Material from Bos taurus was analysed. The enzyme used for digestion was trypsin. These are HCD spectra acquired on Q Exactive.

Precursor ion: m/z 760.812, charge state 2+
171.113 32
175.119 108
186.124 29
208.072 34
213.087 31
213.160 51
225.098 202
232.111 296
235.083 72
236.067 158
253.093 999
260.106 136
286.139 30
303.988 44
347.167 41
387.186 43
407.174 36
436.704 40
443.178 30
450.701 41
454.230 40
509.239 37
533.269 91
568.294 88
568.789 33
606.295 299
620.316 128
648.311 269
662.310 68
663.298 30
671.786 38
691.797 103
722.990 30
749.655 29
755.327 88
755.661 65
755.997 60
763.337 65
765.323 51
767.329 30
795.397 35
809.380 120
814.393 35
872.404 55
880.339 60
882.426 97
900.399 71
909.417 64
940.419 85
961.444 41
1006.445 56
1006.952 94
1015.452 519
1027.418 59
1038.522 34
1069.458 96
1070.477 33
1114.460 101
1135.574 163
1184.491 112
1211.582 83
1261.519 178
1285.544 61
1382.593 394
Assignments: 765.32 = y6, 880.34 = y7, 1027.42 = y8, 1114.46 = y9, 1261.52 = y10, 260.11 = b2, 407.17 = b3, 387.19 = y3-NH3, 671.79 = y11-H2O++, 232.11 = a2
Top candidate: C[Carbamidomethyl]VFSFDSNC[Carbamidomethyl]QEK
Chance of being right: 85%
Runners-up: none
Formula: C63H93N17O23S2 | Calculated mass: 1519.6072 Da | Explained intensity: 15% | Bond coverage: 5 of 11 | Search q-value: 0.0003 | Residues whose order the peaks leave open: C1-V2, S7-K12